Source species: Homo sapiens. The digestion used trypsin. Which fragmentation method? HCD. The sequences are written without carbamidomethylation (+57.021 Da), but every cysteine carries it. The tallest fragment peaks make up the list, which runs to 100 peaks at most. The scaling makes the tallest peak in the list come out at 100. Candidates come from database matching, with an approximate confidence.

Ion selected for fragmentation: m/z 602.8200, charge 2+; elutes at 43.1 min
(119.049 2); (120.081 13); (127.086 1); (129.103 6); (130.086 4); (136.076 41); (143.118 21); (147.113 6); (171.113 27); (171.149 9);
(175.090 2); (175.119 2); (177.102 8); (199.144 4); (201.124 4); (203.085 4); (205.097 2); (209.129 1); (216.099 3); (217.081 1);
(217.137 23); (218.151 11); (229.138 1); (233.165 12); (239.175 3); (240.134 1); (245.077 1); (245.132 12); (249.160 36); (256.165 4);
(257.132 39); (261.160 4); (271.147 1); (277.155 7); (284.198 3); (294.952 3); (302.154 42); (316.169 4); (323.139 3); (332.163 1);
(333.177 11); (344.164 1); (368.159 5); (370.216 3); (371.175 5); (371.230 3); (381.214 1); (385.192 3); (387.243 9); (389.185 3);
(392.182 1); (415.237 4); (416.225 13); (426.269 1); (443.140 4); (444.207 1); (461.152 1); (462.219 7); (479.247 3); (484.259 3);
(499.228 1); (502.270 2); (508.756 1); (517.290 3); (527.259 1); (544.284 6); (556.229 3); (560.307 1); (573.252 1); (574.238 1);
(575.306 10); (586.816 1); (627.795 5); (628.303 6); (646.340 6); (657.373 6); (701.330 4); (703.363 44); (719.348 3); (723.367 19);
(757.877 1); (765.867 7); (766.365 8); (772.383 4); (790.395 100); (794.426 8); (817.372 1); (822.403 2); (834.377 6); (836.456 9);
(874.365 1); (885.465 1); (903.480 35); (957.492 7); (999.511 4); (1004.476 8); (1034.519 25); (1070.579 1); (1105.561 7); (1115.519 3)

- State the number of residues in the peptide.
  It contains 12 residues.

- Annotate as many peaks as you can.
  {"147.113": "y1 +K", "218.151": "y2 +A", "333.177": "y3 +N[Deamidated]", "462.219": "y4 +E", "575.306": "y5 +L", "646.340": "y6 +A", "703.363": "y7 +G", "790.395": "y8 +S", "903.480": "y9 +L", "1034.519": "y10 +M", "1105.561": "y11 +A", "171.113": "b2 +VA", "302.154": "b3 +M", "415.237": "b4 +L", "502.270": "b5 +S", "129.103": "y1-H2O", "130.086": "y1-NH3", "201.124": "y2-NH3", "444.207": "y4-H2O", "772.383": "y8-H2O", "885.465": "y9-H2O", "508.756": "y10-H2O(2+)", "484.259": "b5-H2O", "143.118": "a2", "387.243": "a4", "175.090": "int. AM-CO", "203.085": "int. AM", "216.099": "int. SGA", "217.081": "int. EN[Deamidated]-CO", "217.137": "int. ML-CO", "245.077": "int. EN[Deamidated]", "245.132": "int. ML", "316.169": "int. AML", "332.163": "int. MLS", "389.185": "int. MLSG"}

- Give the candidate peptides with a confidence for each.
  {"VAMLSGALEN[Deamidated]AK": 0.90}

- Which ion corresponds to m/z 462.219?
  The peak at m/z 462.219 comes from y4, that is, the last 4 residues (ENAK), charge 1+.

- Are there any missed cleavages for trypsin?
  No.

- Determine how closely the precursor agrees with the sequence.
  Error +7.1 ppm vs. calculated m/z 602.8157.

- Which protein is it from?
  Centrosomal protein POC5 (POC5, Q8NA72), residues 323 to 334.